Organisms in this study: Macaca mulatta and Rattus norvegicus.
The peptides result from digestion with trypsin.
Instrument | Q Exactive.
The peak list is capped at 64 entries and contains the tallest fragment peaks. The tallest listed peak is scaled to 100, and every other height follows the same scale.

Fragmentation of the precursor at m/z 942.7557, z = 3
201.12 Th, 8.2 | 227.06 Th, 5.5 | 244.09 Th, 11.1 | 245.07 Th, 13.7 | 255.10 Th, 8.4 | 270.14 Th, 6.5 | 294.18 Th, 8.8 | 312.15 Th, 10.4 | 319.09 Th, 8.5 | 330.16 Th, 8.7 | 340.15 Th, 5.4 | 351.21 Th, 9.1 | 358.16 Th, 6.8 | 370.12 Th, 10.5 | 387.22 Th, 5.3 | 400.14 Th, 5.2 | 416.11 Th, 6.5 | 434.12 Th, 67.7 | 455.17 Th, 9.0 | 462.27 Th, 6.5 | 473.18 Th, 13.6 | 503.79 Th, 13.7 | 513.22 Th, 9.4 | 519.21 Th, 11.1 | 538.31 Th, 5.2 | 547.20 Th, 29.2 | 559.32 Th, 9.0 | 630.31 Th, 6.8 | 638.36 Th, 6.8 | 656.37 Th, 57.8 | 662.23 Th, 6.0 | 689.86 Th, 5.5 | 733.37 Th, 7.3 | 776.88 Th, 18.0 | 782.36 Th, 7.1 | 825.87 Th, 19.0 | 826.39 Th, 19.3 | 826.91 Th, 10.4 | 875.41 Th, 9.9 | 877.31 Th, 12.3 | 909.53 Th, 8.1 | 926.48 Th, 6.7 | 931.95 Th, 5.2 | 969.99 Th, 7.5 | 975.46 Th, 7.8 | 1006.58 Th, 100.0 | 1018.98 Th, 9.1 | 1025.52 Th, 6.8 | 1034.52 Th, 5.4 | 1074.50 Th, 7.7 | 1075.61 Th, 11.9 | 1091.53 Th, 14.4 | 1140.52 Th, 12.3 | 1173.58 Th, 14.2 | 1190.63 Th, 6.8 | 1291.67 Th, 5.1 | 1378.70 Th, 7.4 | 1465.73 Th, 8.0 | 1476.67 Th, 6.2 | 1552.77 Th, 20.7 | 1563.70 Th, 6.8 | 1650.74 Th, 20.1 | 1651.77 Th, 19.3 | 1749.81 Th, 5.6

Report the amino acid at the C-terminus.
Lysine, i.e. K.

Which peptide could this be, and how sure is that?
(ac)-M(ox)EDIDQSSLVSSSTDS(ph)PPRPPPAFK (confident)

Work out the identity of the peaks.
294.18 y(2)
462.27 y(4)
559.32 y(5)
656.37 y(6)
909.53 y(8)
1006.58 y(9)
503.79 y(9)^2+
1173.58 y(10)
1476.67 y(13)
1563.70 y(14)
782.36 y(14)^2+
1650.74 y(15)
825.87 y(15)^2+
1749.81 y(16)
875.41 y(16)^2+
931.95 y(17)^2+
975.46 y(18)^2+
1018.98 y(19)^2+
1140.52 y(21)^2+
319.09 b(2)
434.12 b(3)
547.20 b(4)
662.23 b(5)
877.31 b(7)
1075.61 y(10)-98
538.31 y(10)-98^2+
1190.63 y(11)-98
1291.67 y(12)-98
1378.70 y(13)-98
689.86 y(13)-98^2+
1465.73 y(14)-98
733.37 y(14)-98^2+
1552.77 y(15)-98
776.88 y(15)-98^2+
926.48 y(18)-98^2+
969.99 y(19)-98^2+
1074.50 y(20)-17^2+
1091.53 y(21)-98^2+
255.10 b(2)-64
370.12 b(3)-64
416.11 b(3)-18
519.21 a(4)
201.12 int. SL
227.06 int. ED-18
244.09 int. DQ
245.07 int. ED
340.15 int. EDI-18
351.21 int. PPR
358.16 int. EDI
387.22 int. SSLV
473.18 int. EDID

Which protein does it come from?
Reticulon-4 (Rtn4, Q9JK11, Rattus norvegicus), residues 1 to 25.

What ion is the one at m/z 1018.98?
At m/z 1018.98: y(19)^2+, corresponding to the last 19 residues (SSLVSSSTDSPPRPPPAFK), charge 2+.